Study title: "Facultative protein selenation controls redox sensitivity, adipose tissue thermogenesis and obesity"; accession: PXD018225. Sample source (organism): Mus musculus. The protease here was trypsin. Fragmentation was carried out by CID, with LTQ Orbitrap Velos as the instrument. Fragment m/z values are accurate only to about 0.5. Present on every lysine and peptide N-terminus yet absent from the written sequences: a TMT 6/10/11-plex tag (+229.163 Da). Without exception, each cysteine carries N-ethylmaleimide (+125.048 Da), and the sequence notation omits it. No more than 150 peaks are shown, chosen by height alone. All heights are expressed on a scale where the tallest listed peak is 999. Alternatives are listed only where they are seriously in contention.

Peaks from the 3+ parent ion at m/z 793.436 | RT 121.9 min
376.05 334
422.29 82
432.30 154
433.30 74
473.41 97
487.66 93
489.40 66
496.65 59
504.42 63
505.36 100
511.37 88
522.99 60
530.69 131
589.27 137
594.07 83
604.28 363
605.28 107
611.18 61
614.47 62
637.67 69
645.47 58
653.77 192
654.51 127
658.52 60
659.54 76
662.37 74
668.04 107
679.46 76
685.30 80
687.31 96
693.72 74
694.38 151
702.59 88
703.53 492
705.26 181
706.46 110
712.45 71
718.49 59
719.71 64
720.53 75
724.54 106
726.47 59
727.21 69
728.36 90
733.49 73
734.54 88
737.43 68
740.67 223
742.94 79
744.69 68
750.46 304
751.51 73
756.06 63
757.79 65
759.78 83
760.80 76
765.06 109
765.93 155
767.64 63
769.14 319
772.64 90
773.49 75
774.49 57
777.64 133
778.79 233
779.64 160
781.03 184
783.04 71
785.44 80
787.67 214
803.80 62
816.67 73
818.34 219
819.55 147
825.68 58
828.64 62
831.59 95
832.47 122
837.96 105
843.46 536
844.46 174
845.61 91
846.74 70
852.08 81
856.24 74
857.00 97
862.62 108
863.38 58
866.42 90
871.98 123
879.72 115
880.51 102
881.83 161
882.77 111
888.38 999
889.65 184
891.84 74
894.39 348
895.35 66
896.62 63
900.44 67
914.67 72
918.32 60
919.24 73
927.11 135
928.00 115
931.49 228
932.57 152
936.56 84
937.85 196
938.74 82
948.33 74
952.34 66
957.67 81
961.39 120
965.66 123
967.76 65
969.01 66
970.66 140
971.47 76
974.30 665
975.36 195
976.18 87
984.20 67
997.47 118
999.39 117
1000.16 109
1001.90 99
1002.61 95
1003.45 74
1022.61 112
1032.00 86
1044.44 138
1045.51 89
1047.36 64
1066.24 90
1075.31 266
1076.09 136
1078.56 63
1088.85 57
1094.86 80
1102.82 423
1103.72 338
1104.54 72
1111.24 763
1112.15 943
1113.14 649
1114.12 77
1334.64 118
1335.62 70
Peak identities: 679.46 y3, 750.46 y4, 376.05 y4(2+), 1334.64 y8, 668.04 y8(2+), 724.54 y9(2+), 781.03 y10(2+), 888.38 y12(2+), 974.30 y14(2+), 432.30 b2, 604.28 b4, 705.26 b5, 818.34 b6, 931.49 b7, 1044.44 b8, 1102.82 b15(2+), 687.31 b5-18, 787.67 p-18(3+), 605.28 b4+i, 751.51 y4+i, 932.57 b7+i, 1045.51 b8+i, 1335.62 y8+i
Call: SDGDTILLNCLEAFKR
Confidence: 99%
Molecular formula: C99[13C]8H174N24[15N]2O32S
Matched intensity: 26%
Bonds covered: 9 of 15
Species: Mus musculus
Measured neutral mass: 2377.286 Da
Order not fixed by the main ion series: S1-D2, G3-D4, N9-E12, F14-K15